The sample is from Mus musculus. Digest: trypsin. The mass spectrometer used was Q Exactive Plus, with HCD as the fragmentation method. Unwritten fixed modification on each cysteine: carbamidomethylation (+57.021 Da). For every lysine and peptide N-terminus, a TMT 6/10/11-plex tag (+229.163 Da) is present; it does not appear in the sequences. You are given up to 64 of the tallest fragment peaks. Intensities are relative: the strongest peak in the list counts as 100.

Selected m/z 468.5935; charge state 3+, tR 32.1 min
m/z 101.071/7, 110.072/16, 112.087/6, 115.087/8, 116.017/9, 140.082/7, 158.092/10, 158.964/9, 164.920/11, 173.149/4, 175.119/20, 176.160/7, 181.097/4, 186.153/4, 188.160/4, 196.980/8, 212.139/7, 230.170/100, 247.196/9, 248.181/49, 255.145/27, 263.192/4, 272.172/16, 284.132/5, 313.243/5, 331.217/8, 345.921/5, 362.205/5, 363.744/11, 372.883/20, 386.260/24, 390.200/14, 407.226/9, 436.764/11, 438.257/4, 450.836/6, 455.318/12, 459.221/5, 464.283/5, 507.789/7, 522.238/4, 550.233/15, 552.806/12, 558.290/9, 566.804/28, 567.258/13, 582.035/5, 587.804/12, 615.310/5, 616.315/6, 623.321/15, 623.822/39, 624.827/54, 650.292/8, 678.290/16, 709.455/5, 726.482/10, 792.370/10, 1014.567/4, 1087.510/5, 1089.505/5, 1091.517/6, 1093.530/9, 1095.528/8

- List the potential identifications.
  CCQPKPR (secure)

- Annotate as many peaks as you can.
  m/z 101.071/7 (immonium Q), 110.072/16 (n/a), 112.087/6 (immonium R-NH3), 115.087/8 (n/a), 116.017/9 (n/a), 140.082/7 (n/a), 158.092/10 (y1-NH3+), 158.964/9 (n/a), 164.920/11 (n/a), 173.149/4 (n/a), 175.119/20 (y1+), 176.160/7 (n/a), 181.097/4 (n/a), 186.153/4 (n/a), 188.160/4 (n/a), 196.980/8 (n/a), 212.139/7 (n/a), 230.170/100 (cleaved tag), 247.196/9 (n/a), 248.181/49 (n/a), 255.145/27 (y2-NH3+), 263.192/4 (n/a), 272.172/16 (y2+), 284.132/5 (n/a), 313.243/5 (n/a), 331.217/8 (n/a), 345.921/5 (n/a), 362.205/5 (a1+), 363.744/11 (y4++), 372.883/20 (n/a), 386.260/24 (n/a), 390.200/14 (b1+), 407.226/9 (n/a), 436.764/11 (n/a), 438.257/4 (n/a), 450.836/6 (n/a), 455.318/12 (n/a), 459.221/5 (n/a), 464.283/5 (n/a), 507.789/7 (y6++), 522.238/4 (a2+), 550.233/15 (b2+), 552.806/12 (n/a), 558.290/9 (b5-NH3++), 566.804/28 (b5++), 567.258/13 (n/a), 582.035/5 (n/a), 587.804/12 (n/a), 615.310/5 (n/a), 616.315/6 (n/a), 623.321/15 (n/a), 623.822/39 (n/a), 624.827/54 (n/a), 650.292/8 (a3+), 678.290/16 (b3+), 709.455/5 (y4-NH3+), 726.482/10 (y4+), 792.370/10 (n/a), 1014.567/4 (y6+), 1087.510/5 (n/a), 1089.505/5 (n/a), 1091.517/6 (n/a), 1093.530/9 (n/a), 1095.528/8 (n/a)